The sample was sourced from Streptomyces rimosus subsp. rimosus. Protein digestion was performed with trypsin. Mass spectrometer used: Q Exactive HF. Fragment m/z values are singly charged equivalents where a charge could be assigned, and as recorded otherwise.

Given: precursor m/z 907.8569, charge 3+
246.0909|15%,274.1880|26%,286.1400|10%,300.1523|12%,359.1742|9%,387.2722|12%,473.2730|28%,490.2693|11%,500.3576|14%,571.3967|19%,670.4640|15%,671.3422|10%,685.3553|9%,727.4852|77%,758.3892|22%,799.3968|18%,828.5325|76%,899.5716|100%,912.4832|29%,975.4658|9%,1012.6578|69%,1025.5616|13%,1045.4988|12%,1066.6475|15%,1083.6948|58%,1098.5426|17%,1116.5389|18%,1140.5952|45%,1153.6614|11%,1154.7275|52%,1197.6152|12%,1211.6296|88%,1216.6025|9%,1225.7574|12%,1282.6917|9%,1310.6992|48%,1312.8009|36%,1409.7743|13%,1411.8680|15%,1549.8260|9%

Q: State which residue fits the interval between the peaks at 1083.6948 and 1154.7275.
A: Observed 71.0327, residue mass 71.0371, matched to alanine (A).

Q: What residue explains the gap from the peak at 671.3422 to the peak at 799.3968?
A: It works out to 128.0546, which fits glutamine (Q) (residue mass 128.0586).

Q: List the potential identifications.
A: GEQDKLQLLDAVVSAAAIATGVALLVR
Estimated confidence: 99%
Not ruled out: nothing close

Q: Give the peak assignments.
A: 274.1880 is y2; 387.2722 is y3; 500.3576 is y4; 571.3967 is y5; 670.4640 is y6; 727.4852 is y7; 828.5325 is y8; 899.5716 is y9; 1012.6578 is y10; 1083.6948 is y11; 1154.7275 is y12; 1225.7574 is y13; 1312.8009 is y14; 1411.8680 is y15; 671.3422 is b6; 799.3968 is b7; 912.4832 is b8; 1025.5616 is b9; 1140.5952 is b10; 1211.6296 is b11; 1310.6992 is b12; 1409.7743 is b13; 1549.8260 is b15-H2O; 286.1400 is DAV internal

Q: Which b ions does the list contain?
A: b6, b7, b8, b9, b10, b11, b12 and b13.

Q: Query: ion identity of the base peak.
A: The identity of the m/z 899.5716 peak is y9: the last 9 residues (ATGVALLVR), charge 1+.

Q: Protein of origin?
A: DUF4235 domain-containing protein (SRIMR7_11740, A0ABY3YXP4), residues 41 to 67.

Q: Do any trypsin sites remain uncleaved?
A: Missed cleavage count: 1; located after K5.